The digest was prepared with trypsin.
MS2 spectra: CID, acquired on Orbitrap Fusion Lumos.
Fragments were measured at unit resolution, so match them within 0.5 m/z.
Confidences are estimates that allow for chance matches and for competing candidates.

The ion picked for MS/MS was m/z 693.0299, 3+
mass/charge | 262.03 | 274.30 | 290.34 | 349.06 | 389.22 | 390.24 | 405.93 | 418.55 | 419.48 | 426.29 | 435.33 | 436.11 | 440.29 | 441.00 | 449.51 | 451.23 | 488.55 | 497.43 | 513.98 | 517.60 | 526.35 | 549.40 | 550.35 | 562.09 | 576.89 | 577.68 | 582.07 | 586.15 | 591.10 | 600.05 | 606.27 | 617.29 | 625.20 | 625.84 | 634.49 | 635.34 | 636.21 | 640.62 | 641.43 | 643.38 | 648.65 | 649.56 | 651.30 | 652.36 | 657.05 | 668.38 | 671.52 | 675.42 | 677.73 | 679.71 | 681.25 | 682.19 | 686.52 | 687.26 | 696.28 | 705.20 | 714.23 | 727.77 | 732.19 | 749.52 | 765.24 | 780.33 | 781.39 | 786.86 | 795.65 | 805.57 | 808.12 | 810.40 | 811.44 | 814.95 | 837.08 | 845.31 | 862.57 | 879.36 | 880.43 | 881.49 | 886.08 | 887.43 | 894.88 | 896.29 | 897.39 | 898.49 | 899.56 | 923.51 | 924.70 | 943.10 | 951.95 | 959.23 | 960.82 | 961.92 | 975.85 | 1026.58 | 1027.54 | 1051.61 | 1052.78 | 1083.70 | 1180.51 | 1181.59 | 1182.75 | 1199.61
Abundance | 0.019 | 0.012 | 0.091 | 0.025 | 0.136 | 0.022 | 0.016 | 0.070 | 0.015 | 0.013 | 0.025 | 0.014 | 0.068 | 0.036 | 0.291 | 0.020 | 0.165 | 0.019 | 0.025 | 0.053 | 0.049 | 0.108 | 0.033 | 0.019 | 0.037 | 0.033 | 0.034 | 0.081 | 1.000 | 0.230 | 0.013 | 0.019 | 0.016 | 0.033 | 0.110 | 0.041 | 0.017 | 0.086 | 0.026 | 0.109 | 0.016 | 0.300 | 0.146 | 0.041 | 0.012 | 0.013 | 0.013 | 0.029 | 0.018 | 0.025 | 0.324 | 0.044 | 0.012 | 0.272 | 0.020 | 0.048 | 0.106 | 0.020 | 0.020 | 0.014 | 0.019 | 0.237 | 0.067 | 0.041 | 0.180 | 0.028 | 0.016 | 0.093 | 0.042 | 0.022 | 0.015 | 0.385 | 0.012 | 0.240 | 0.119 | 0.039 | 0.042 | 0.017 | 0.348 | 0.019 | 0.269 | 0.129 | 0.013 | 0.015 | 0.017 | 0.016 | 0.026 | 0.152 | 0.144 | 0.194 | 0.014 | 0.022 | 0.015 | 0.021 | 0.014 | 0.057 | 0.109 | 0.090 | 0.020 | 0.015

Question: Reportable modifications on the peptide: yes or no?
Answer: Yes, the peptide has a TMTpro tag on the N-terminus.

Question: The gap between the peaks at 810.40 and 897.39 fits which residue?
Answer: A gap of 86.99 fits serine (S), residue mass 87.03.

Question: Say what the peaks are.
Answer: {"290.34": "y2", "389.22": "y3", "651.30": "y5", "780.33": "y6", "440.29": "y7++", "1026.58": "y8", "513.98": "y8++", "1180.51": "y10", "591.10": "y10++", "634.49": "y11++", "549.40": "b2", "810.40": "b4", "897.39": "b5", "1051.61": "b7", "526.35": "b7++", "600.05": "b8++", "649.56": "b9++", "714.23": "b10++", "795.65": "b11++", "845.31": "b12++", "894.88": "b13++", "951.95": "b14++", "879.36": "y7 or b5-H2O", "687.26": "precursor-H2O+++", "550.35": "b2 13C", "652.36": "y5 13C", "781.39": "y6 13C", "811.44": "b4 13C", "898.49": "b5 13C", "1027.54": "y8 13C", "1052.78": "b7 13C", "1181.59": "y10 13C"}

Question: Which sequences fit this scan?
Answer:
1. (tmtpro)-LMFNSPGFVEYVVDR	99%

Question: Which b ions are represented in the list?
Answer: b2, b4, b5, b7, b8, b9, b10, b11, b12, b13 and b14.

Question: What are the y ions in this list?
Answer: y2, y3, y5, y6, y7, y8, y10 and y11.

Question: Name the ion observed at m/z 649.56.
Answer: The peak at m/z 649.56 belongs to b9++, i.e. the first 9 residues (LMFNSPGFV), charge 2+.